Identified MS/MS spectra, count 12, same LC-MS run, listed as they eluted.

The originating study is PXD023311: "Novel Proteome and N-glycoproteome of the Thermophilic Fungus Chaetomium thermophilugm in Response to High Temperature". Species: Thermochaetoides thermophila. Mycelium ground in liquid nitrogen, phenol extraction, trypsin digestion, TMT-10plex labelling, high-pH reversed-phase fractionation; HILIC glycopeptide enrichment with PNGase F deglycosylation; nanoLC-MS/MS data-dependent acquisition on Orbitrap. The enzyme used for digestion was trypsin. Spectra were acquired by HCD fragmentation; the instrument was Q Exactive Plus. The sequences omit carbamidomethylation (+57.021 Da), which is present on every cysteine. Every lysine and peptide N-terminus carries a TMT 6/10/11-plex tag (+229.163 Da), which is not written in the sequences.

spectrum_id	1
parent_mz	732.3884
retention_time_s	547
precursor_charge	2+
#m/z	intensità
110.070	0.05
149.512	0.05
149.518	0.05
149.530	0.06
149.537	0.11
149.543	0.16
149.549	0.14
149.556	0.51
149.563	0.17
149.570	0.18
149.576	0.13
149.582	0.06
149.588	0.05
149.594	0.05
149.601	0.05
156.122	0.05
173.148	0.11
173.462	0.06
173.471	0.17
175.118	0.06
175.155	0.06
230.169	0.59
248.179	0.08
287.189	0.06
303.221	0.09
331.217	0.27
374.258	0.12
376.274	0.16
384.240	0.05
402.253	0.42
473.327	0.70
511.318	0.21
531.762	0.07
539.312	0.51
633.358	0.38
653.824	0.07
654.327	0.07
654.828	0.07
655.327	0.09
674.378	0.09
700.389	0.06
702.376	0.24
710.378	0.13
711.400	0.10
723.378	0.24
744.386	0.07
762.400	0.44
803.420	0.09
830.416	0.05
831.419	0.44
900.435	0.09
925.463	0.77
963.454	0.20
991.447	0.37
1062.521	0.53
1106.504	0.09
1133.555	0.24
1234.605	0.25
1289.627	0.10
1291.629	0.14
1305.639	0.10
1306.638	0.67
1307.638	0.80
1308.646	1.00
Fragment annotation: y1 +K 376.274 | y2 +P 473.327 | y3 +C 633.358 | y4 +E 762.400 | y5 +Y 925.463 | y6 +H 1062.521 | y6++ 531.762 | y7 +A 1133.555 | b1 +T 331.217 | b2 +A 402.253 | b3 +H 539.312 | b4 +Y 702.376 | b5 +E 831.419 | b6 +C 991.447 | y4-H2O 744.386 | b2-H2O 384.240 | a1 303.221 | a2 374.258 | a3 511.318 | a4 674.378 | a5 803.420 | a6 963.454 | prec-H2O++ 723.378 | H immonium 110.070 | whole tag 230.169
Putative IDs:
#1 TAHYECPK: 99%
Elemental formula: C59[13C]8H104N14[15N]2O18S
Error: -1.5 ppm
Matched intensity: 54%
Bonds covered: 7 of 7

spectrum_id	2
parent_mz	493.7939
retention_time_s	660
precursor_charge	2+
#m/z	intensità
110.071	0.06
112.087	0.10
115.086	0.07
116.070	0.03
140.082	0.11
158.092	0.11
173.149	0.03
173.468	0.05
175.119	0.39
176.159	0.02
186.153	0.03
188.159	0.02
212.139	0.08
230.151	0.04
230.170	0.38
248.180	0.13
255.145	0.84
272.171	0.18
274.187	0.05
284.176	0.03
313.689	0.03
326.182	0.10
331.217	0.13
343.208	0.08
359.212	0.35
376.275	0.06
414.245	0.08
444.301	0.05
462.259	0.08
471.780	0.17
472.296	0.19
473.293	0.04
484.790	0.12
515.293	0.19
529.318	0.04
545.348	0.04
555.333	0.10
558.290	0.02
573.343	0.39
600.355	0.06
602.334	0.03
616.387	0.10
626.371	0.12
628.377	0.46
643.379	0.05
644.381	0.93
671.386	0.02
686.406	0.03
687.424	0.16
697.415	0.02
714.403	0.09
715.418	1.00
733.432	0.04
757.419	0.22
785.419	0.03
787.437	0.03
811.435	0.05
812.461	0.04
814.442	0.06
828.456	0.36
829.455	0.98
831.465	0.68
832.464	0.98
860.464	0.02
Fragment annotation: y1 +R 175.119 | y2 +P 272.171 | y3 +A 343.208 | y4 +A 414.245 | y5 +T 515.293 | y6 +L 628.377 | b1 +E 359.212 | b2 +L 472.296 | b3 +T 573.343 | b4 +A 644.381 | b5 +A 715.418 | y1-NH3 158.092 | y2-NH3 255.145 | y3-NH3 326.182 | b3-H2O 555.333 | b4-H2O 626.371 | a1 331.217 | a2 444.301 | a3 545.348 | a4 616.387 | a5 687.424 | prec-H2O++ 484.790 | R-NH3 immonium 112.087 | whole tag 230.170
Putative IDs:
#1 ELTAAPR: 99%
Elemental formula: C40[13C]4H76N11[15N]O13
Error: -2.7 ppm
Matched intensity: 57%
Bonds covered: 6 of 6

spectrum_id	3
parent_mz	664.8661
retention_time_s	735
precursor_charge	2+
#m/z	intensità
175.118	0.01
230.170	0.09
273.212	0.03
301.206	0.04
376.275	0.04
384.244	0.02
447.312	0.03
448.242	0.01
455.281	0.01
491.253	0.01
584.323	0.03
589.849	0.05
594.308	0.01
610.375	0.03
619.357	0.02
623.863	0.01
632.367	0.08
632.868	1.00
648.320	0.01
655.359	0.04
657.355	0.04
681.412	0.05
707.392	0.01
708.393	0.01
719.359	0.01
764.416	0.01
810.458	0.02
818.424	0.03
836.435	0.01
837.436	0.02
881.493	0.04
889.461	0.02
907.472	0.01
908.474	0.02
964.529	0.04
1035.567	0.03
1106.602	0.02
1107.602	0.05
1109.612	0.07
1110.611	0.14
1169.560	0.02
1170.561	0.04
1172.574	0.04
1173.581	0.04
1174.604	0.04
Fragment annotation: y1 +K 376.275 | y2 +A 447.312 | y3 +Y 610.375 | y4 +A 681.412 | y5 +E 810.458 | y6 +A 881.493 | b1 +A 301.206 | b2 +M[Oxidation] 448.242 | b4 +AE 648.320 | b5 +A 719.359 | y7-CH4SO 964.529 | b2-CH4SO 384.244 | b3-CH4SO 455.281 | b4-CH4SO 584.323 | b5-CH4SO 655.359 | b6-CH4SO 818.424 | b7-CH4SO 889.461 | a1 273.212 | prec-CH4SO++ 632.868 | whole tag 230.170
Putative IDs:
#1 AM[Oxidation]AEAYAK: 90%
Elemental formula: C53[13C]8H99N11[15N]2O17S
Error: -2.6 ppm
Matched intensity: 67%
Bonds covered: 7 of 7
Another precursor seems to contribute: GSGYIEASTGR [z=2] - y1 175.118 | y5 491.253 | b4 594.308 | b5 707.392 | b6 836.435 | b7 907.472

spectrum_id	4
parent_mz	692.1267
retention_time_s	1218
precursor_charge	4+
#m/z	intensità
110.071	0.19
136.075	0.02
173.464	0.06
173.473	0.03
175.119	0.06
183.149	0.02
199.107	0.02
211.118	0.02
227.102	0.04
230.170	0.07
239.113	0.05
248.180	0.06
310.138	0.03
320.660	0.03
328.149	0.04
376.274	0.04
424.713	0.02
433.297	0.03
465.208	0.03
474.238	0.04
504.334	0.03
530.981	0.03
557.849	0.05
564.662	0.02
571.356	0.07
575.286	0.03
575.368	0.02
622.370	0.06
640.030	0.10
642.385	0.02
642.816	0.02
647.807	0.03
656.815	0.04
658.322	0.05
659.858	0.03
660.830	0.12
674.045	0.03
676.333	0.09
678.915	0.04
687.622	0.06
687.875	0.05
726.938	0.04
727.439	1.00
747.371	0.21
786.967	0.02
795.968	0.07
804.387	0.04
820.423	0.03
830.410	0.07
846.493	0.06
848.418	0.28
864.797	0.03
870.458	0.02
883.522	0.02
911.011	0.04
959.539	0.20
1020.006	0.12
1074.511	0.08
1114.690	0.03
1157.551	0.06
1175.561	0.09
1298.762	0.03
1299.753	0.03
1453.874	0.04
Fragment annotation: y1 +R 175.119 | y5 571.356 | y7 +WK 1114.690 | y7++ 557.849 | y8++ +E 622.370 | y9++ +I 678.915 | y10 +P 1453.874 | y10++ 727.439 | y11++ +H 795.968 | y11+++ 530.981 | y12++ +T 846.493 | y12+++ 564.662 | y13++ +E 911.011 | y14++ +P 959.539 | y14+++ 640.030 | b2 +ED 474.238 | b3 +T 575.286 | b4 +T 676.333 | b5 +A 747.371 | b6 +T 848.418 | b8 +PE 1074.511 | b9 +T 1175.561 | b10++ +H 656.815 | y11-H2O++ 786.967 | b4-H2O 658.322 | b6-H2O 830.410 | b9-H2O 1157.551 | b10-H2O++ 647.807 | a6 820.423 | prec-H2O++++ 687.622 | prec-NH3++++ 687.875 | TP internal 199.107 | TH-CO internal 211.118 | PE internal 227.102 | TH internal 239.113 | TPE-H2O internal 310.138 | TPE internal 328.149 | PETH internal 465.208 | PIEWK internal 883.522 | H immonium 110.071 | whole tag 230.170
Putative IDs:
#1 EDTTATPETHPIEWKPSLVR: 99%
Elemental formula: C118[13C]8H199N29[15N]2O38
Error: -0.9 ppm
Matched intensity: 80%
Bonds covered: 14 of 19

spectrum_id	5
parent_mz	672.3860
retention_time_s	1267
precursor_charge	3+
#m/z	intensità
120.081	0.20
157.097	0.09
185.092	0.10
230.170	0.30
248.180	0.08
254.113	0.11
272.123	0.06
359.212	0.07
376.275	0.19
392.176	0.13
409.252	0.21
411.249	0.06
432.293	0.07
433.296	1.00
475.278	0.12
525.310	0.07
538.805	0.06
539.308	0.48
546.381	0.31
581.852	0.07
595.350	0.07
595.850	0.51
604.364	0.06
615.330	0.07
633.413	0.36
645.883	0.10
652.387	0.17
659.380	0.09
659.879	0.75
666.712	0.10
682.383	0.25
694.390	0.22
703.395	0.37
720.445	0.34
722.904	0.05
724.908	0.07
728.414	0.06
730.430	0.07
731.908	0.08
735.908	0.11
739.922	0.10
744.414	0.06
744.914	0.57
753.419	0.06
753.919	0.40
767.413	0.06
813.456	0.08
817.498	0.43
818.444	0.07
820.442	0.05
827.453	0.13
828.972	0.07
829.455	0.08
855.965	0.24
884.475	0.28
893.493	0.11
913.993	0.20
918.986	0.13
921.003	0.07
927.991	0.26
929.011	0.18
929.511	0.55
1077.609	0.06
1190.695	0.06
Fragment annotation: y1 +K 376.275 | y3 +FE 652.387 | y4 +D 767.413 | y9++ 828.972 | b1 +E 359.212 | b3 +QQ 615.330 | b4 +L 728.414 | b7++ +YKD 682.383 | b9++ +FE 820.442 | prec-NH3+++ 666.712 | F immonium 120.081 | whole tag 230.170
Putative IDs:
#1 EQQLYKDFEK: 90%
Elemental formula: C84[13C]12H150N17[15N]3O26
Error: +0.9 ppm
Matched intensity: 13%
Bonds covered: 6 of 9

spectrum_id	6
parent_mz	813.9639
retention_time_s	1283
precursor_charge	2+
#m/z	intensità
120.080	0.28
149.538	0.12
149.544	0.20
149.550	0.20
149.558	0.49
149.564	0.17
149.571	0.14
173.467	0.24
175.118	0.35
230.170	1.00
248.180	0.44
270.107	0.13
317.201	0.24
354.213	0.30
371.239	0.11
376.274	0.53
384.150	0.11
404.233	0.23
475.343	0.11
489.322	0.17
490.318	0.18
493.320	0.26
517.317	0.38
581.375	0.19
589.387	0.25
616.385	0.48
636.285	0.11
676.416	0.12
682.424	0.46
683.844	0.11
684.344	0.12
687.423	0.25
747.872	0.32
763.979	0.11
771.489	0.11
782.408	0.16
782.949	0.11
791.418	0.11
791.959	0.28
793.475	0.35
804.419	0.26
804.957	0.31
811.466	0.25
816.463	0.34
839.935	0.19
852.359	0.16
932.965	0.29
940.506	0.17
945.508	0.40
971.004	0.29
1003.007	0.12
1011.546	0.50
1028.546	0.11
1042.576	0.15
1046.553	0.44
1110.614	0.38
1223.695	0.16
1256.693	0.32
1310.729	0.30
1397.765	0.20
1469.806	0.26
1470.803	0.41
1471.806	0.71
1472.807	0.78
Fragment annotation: y1 +R 175.118 | y3 +PV 371.239 | y5 +PL 581.375 | y6 +T 682.424 | y7 +E 811.466 | y8 +E 940.506 | y9 +A 1011.546 | y10 +V 1110.614 | y11 +L 1223.695 | y12 +S 1310.729 | b1 +S 317.201 | b2 +S 404.233 | b3 +L 517.317 | b4 +V 616.385 | b5 +A 687.423 | b6 +E 816.463 | b7 +E 945.508 | b8 +T 1046.553 | b10 +PL 1256.693 | y3-NH3 354.213 | b8-H2O 1028.546 | a3 489.322 | prec-H2O++ 804.957 | whole tag 230.170
Putative IDs:
#1 SSLVAEETPLPVR: 99%
Elemental formula: C69[13C]4H124N17[15N]O23
Error: -3.6 ppm
Matched intensity: 45%
Bonds covered: 10 of 12

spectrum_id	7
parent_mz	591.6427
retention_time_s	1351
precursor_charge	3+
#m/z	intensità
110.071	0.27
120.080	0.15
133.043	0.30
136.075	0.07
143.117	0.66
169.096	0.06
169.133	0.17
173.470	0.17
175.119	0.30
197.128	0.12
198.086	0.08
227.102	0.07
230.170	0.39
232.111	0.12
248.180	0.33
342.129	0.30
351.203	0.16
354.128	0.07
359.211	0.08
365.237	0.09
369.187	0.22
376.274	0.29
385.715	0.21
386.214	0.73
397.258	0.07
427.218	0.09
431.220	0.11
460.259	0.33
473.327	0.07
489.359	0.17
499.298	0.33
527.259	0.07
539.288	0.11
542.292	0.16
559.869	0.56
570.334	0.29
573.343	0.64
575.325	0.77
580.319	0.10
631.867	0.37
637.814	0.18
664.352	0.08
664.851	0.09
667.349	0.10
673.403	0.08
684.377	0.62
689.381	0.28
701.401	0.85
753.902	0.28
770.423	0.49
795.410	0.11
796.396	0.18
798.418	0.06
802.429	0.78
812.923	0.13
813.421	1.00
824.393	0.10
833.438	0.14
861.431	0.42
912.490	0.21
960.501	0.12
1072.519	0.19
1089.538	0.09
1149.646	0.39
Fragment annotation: y1 +R 175.119 | y3 +PN 386.214 | y4 +L 499.298 | y5 +A 570.334 | y6 +N 684.377 | y7 +E 813.421 | y8 +V 912.490 | y9 +C 1072.519 | b1 +E 359.211 | b2 +T 460.259 | b3 +L 573.343 | b4 +Q 701.401 | b5 +C 861.431 | b6 +V 960.501 | b7 +E 1089.538 | y3-NH3 369.187 | y6-NH3 667.349 | y7-H2O 795.410 | y7-NH3 796.396 | a4 673.403 | a5 833.438 | C(cam) immonium 133.043 | whole tag 230.170
Putative IDs:
#1 ETLQCVENALPNR: 99%
Elemental formula: C71[13C]4H126N21[15N]O25S
Error: -1.5 ppm
Matched intensity: 46%
Bonds covered: 11 of 12

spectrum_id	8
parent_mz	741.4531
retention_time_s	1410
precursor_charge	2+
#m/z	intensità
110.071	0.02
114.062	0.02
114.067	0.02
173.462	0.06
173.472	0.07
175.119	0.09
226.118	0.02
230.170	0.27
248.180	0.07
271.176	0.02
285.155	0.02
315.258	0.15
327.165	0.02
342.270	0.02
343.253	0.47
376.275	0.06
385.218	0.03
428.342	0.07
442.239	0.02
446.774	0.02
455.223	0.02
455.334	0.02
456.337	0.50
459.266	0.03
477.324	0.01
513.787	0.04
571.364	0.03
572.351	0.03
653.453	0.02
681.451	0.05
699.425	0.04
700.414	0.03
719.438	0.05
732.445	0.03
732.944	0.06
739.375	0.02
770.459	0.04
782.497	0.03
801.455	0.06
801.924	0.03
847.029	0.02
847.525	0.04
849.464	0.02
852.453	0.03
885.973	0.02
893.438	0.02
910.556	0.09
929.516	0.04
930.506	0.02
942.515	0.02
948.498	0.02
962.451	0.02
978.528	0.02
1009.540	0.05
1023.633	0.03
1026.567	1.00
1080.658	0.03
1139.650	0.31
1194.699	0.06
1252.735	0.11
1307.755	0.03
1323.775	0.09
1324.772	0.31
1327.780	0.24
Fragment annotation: y1 +R 175.119 | y4 +GNI 459.266 | y5 +I 572.351 | y6 +Q 700.414 | y7 +T 801.455 | y8 +Q 929.516 | y9 +P 1026.567 | y9++ 513.787 | y10 +L 1139.650 | b1 +L 343.253 | b2 +L 456.337 | b4 +PQ 681.451 | b5 +T 782.497 | b6 +Q 910.556 | b7 +I 1023.633 | b8 +G 1080.658 | b9 +N 1194.699 | y2-NH3 271.176 | y3-NH3 385.218 | y4-NH3 442.239 | y9-NH3 1009.540 | a1 315.258 | a2 428.342 | a4 653.453 | prec-H2O++ 732.445 | prec-NH3++ 732.944 | PQ internal 226.118 | IGN internal 285.155 | PQT internal 327.165 | PQTQ internal 455.223 | whole tag 230.170
Putative IDs:
#1 LLPQTQIGNIR: 99%
Elemental formula: C63[13C]4H117N18[15N]O18
Error: -0.8 ppm
Matched intensity: 69%
Bonds covered: 10 of 10

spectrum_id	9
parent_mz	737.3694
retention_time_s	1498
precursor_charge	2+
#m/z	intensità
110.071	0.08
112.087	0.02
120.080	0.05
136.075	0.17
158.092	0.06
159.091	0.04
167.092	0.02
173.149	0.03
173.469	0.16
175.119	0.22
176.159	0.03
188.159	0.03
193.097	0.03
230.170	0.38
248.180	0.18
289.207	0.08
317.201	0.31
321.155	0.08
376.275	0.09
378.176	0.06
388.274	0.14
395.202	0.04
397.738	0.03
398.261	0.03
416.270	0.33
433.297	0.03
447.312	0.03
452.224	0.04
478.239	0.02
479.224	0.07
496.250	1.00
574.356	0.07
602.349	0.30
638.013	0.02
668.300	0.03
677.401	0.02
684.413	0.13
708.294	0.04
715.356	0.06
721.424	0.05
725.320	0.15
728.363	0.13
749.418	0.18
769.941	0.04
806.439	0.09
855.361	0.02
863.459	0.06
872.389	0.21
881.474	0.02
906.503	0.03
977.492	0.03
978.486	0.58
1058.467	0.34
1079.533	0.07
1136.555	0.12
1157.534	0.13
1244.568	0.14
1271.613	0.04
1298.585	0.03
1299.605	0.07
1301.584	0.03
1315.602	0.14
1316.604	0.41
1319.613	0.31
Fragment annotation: y1 +R 175.119 | y3 +GY 395.202 | y4 +T 496.250 | y6 +GD 668.300 | y7 +G 725.320 | y8 +F 872.389 | y9 +W 1058.467 | y10 +V 1157.534 | b1 +S 317.201 | b2 +V 416.270 | b3 +W 602.349 | b4 +F 749.418 | b5 +G 806.439 | b6 +G 863.459 | b7 +D 978.486 | b8 +T 1079.533 | b9 +G 1136.555 | y1-NH3 158.092 | y2-NH3 321.155 | y3-NH3 378.176 | y4-H2O 478.239 | y4-NH3 479.224 | y7-NH3 708.294 | y8-NH3 855.361 | b2-H2O 398.261 | a1 289.207 | a2 388.274 | a3 574.356 | a4 721.424 | prec-H2O++ 728.363 | R-NH3 immonium 112.087 | F immonium 120.080 | Y immonium 136.075 | W immonium 159.091 | whole tag 230.170
Putative IDs:
#1 SVWFGGDTGYR: 99%
Elemental formula: C65[13C]4H97N16[15N]O19
Error: -0.6 ppm
Matched intensity: 71%
Bonds covered: 10 of 10

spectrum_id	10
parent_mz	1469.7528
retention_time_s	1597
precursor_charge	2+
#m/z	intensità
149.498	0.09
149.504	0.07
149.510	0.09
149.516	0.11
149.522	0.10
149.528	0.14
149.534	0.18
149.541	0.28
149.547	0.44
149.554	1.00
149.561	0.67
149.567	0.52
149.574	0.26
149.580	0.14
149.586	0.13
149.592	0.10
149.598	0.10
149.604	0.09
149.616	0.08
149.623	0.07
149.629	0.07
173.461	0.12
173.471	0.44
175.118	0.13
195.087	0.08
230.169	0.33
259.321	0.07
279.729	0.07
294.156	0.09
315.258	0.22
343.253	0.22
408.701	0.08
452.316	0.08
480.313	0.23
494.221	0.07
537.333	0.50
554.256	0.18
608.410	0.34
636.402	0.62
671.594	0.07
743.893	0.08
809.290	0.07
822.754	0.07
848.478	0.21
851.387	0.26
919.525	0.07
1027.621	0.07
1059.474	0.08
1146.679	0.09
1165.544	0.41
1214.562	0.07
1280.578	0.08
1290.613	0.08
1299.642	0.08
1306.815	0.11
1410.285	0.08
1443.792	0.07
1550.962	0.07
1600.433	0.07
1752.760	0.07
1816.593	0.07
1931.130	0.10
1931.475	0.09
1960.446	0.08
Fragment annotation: y1 +R 175.118 | y4 +TYD 554.256 | y7 +PAE 851.387 | y10 +SNI 1165.544 | y11 +D 1280.578 | b1 +I 343.253 | b2 +H 480.313 | b3 +G 537.333 | b4 +V 636.402 | b6 +PD 848.478 | b7 +A 919.525 | a1 315.258 | a2 452.316 | a4 608.410 | HGV internal 294.156 | whole tag 230.169
Putative IDs:
#1 IHGVPDALINSAGIADSNIPAETYDR: 90%
Elemental formula: C125[13C]4H205N34[15N]O43
Error: -4.2 ppm
Matched intensity: 35%
Bonds covered: 11 of 25

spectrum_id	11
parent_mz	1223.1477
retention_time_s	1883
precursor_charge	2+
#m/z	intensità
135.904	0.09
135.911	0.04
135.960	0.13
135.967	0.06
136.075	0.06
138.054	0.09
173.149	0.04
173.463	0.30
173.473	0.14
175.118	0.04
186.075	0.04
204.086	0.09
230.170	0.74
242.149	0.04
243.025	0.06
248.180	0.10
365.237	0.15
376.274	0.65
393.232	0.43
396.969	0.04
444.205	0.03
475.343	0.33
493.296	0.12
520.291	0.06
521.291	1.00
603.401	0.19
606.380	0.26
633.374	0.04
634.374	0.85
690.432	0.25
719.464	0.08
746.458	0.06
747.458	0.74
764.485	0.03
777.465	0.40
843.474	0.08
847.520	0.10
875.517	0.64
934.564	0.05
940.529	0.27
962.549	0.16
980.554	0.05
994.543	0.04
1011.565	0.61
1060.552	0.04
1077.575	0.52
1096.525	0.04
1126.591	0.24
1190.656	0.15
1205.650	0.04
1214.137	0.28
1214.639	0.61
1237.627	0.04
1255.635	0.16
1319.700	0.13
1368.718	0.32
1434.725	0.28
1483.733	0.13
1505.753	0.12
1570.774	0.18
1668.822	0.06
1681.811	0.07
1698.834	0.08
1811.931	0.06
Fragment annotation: y1 +K 376.274 | y2 +V 475.343 | y3 +Q 603.401 | y4 +S 690.432 | y5 +S 777.465 | y6 +Y 940.529 | y7 +A 1011.565 | y8 +D 1126.591 | y9 +E 1255.635 | y10 +L 1368.718 | y11 +D 1483.733 | y12 +S 1570.774 | y13 +Q 1698.834 | y14 +L 1811.931 | b1 +Y 393.232 | b2 +Q 521.291 | b3 +I 634.374 | b4 +L 747.458 | b5 +Q 875.517 | b6 +S 962.549 | b7 +D 1077.575 | b8 +L 1190.656 | b9 +E 1319.700 | b10 +D 1434.725 | b11 +A 1505.753 | b12 +Y 1668.822 | y7-NH3 994.543 | y9-H2O 1237.627 | y13-NH3 1681.811 | b7-NH3 1060.552 | a1 365.237 | a2 493.296 | a3 606.380 | a4 719.464 | a5 847.520 | prec-H2O++ 1214.137 | prec-NH3++ 1214.639 | QI internal 242.149 | LQSD internal 444.205 | Y immonium 136.075 | whole tag 230.170
Putative IDs:
#1 YQILQSDLEDAYSSQVK: 99%
Elemental formula: C103[13C]8H175N23[15N]2O36
Error: -1.3 ppm
Matched intensity: 87%
Bonds covered: 16 of 16

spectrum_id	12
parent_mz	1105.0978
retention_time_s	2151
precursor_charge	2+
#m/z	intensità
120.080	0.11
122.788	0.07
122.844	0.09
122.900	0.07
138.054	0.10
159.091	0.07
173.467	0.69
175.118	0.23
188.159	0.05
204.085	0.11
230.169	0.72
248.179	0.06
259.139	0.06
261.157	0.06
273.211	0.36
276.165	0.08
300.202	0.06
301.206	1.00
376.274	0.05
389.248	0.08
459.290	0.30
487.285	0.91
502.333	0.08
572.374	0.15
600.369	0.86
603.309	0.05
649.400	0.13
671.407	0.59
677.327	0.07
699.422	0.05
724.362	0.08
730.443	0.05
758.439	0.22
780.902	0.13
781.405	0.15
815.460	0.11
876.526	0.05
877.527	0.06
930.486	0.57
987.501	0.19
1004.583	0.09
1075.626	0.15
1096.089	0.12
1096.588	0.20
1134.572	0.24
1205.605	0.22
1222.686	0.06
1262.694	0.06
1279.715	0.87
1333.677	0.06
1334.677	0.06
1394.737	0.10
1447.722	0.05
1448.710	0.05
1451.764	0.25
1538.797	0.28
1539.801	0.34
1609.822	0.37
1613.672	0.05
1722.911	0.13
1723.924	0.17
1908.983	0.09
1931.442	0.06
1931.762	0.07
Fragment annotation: y1 +R 175.118 | y2 +T 276.165 | y3 +L 389.248 | y4 +L 502.333 | y5 +F 649.400 | y7 +NL 876.526 | y8 +Q 1004.583 | y9 +A 1075.626 | y10 +F 1222.686 | y11 +G 1279.715 | y12 +D 1394.737 | y13 +G 1451.764 | y14 +S 1538.797 | y15 +A 1609.822 | y16 +L 1722.911 | y17 +W 1908.983 | b1 +A 301.206 | b2 +W 487.285 | b3 +L 600.369 | b4 +A 671.407 | b5 +S 758.439 | b6 +G 815.460 | b7 +D 930.486 | b8 +G 987.501 | b9 +F 1134.572 | b10 +A 1205.605 | b11 +Q 1333.677 | b12 +N 1447.722 | y2-NH3 259.139 | y11-NH3 1262.694 | a1 273.211 | a2 459.290 | a3 572.374 | a5 730.443 | prec-H2O++ 1096.089 | prec-NH3++ 1096.588 | LF internal 261.157 | F immonium 120.080 | W immonium 159.091 | whole tag 230.169 | b11 isotope 1334.677 | y14 isotope 1539.801 | y16 isotope 1723.924
Putative IDs:
#1 AWLASGDGFAQNLFLLTR: 99%
Elemental formula: C100[13C]4H158N25[15N]O27
Error: -3.8 ppm
Matched intensity: 83%
Bonds covered: 17 of 17